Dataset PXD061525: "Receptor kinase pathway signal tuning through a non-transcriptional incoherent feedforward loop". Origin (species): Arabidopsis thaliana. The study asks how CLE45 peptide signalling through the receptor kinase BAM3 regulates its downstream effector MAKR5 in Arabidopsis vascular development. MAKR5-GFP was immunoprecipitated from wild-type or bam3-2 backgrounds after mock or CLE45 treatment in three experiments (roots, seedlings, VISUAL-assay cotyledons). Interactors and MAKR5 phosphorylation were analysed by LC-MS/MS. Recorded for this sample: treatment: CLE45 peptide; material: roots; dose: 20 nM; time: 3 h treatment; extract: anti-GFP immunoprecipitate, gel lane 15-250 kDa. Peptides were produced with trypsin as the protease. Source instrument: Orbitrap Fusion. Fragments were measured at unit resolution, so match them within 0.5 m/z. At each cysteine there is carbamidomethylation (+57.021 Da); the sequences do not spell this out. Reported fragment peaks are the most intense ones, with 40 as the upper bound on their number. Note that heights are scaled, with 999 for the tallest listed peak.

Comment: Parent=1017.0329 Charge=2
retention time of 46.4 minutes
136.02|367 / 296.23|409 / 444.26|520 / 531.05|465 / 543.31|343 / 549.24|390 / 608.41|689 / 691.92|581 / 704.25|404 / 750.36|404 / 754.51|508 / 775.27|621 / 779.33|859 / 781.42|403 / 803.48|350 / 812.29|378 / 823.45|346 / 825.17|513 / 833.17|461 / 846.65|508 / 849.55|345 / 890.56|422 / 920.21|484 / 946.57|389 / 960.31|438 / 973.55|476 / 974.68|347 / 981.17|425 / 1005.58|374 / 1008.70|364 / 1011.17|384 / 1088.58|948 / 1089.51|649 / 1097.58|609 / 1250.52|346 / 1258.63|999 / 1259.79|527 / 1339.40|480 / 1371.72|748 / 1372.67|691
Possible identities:
1. AFGASDIIAVDVQDDKLQK 90%
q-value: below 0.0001; Observed mass: 2032.051 Da; Residues whose order the peaks leave open: A1-D6, A9-V10, V12-K16, L17-K19
Interpreted peaks:
136.02|367 "none" / 296.23|409 "none" / 444.26|520 "none" / 531.05|465 "none" / 543.31|343 "none" / 549.24|390 "b6" / 608.41|689 "none" / 691.92|581 "none" / 704.25|404 "none" / 750.36|404 "none" / 754.51|508 "none" / 775.27|621 "b8" / 779.33|859 "none" / 781.42|403 "none" / 803.48|350 "none" / 812.29|378 "none" / 823.45|346 "b16 2+" / 825.17|513 "none" / 833.17|461 "none" / 846.65|508 "none" / 849.55|345 "none" / 890.56|422 "none" / 920.21|484 "none" / 946.57|389 "none" / 960.31|438 "none" / 973.55|476 "y8" / 974.68|347 "y8 13C" / 981.17|425 "none" / 1005.58|374 "none" / 1008.70|364 "none" / 1011.17|384 "none" / 1088.58|948 "y9" / 1089.51|649 "y9 13C" / 1097.58|609 "none" / 1250.52|346 "none" / 1258.63|999 "y11" / 1259.79|527 "y11 13C" / 1339.40|480 "none" / 1371.72|748 "y12" / 1372.67|691 "y12 13C"